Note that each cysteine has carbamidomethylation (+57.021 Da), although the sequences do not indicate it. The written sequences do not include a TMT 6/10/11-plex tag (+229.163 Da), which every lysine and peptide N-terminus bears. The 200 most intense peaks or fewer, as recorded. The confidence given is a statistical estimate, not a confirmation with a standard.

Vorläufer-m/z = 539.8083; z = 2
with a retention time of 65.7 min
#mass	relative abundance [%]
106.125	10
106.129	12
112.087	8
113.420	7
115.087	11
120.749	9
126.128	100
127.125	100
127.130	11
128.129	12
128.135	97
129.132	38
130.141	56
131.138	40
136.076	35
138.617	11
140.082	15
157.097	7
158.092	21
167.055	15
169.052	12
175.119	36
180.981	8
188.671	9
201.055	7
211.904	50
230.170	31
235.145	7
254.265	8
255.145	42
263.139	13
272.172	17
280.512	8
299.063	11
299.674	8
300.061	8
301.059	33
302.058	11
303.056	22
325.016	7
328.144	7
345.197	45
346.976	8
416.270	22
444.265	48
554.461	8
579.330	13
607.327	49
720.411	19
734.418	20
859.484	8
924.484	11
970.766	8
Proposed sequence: DVYLSPR
Estimated confidence: confident
Alternatives: -
PTMs: only the fixed ones | Backbone bonds with an ion: 6 of 6 | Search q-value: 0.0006
Ion assignments: {"112.087": "immonium R-NH3", "126.128": "reporter", "127.125": "reporter", "127.130": "reporter", "128.129": "reporter", "128.135": "reporter", "129.132": "reporter", "130.141": "reporter", "131.138": "reporter", "136.076": "immonium Y", "158.092": "y1-NH3", "175.119": "y1", "230.170": "cleaved tag", "235.145": "int(VY-CO)", "255.145": "y2-NH3", "263.139": "int(VY)", "272.172": "y2", "345.197": "b1", "416.270": "a2", "444.265": "b2", "579.330": "a3", "607.327": "b3", "720.411": "b4", "734.418": "y6"}

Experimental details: The sample under study is from Homo sapiens. Recorded for this sample: strain: HEK293; material: cell lysate; treatment: anti-myc co-immunoprecipitation (PMP22 bait); extract: anti-myc immunoprecipitate; method: TMT 6-plex, MudPIT LC-MS/MS. Protease for the digest: trypsin. Fragmentation = HCD.